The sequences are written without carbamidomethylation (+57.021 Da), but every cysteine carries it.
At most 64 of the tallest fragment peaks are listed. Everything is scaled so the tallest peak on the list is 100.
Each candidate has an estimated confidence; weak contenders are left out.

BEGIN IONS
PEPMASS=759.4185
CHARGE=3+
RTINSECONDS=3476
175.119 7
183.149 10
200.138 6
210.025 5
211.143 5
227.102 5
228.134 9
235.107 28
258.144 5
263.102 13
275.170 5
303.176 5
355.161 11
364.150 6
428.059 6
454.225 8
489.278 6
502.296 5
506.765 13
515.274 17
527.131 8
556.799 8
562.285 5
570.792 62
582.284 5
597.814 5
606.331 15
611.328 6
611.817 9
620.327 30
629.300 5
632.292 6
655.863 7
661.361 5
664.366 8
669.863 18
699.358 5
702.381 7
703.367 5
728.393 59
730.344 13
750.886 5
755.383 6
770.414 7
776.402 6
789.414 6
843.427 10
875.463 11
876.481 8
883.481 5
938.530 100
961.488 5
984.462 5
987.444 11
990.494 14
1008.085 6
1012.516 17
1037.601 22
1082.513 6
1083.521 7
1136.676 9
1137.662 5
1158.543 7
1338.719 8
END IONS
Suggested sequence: DFTGNKIVHQVVPIPEQVQK
Confidence: very high
Elemental formula: C103H166N28O30; Monoisotopic mass: 2275.2325 Da; Mass error: +0.5 ppm; Intensity explained: 66%; Measured neutral mass: 2275.234 Da; Order taken from the database: D1-F2, G4-I7, P13-I14, P15-E16, Q17-V18, Q19-K20
Assignments: y8 at 938.530, b10 2+ at 570.792, y6 at 728.393, b11 2+ at 620.327, a2 at 235.107, y9 at 1037.601, b12 2+ at 669.863, b9 at 1012.516, b9 2+ at 506.765, b2 at 263.102, internal-PEQ at 355.161, b8 at 875.463, internal-PI-CO at 183.149, internal-QV at 228.134, y10 at 1136.676, b11-NH3 2+ at 611.817, b12 at 1338.719, internal-PIPEQV at 664.366, internal-QV-CO at 200.138, b7 at 776.402, b3 at 364.150, b11-H2O 2+ at 611.328, internal-PEQVQ at 582.284, y2 at 275.170, internal-PE at 227.102, b10-NH3 2+ at 562.285, internal-PI at 211.143, y2-NH3 at 258.144, y4 at 502.296

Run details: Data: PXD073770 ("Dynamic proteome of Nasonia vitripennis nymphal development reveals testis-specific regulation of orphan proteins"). Material from Nasonia vitripennis was analysed. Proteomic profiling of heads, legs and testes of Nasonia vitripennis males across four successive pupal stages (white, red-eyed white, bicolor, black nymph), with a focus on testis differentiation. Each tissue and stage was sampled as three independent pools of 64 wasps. Digestion enzyme: trypsin. The experiment used Q Exactive HF as its mass spectrometer.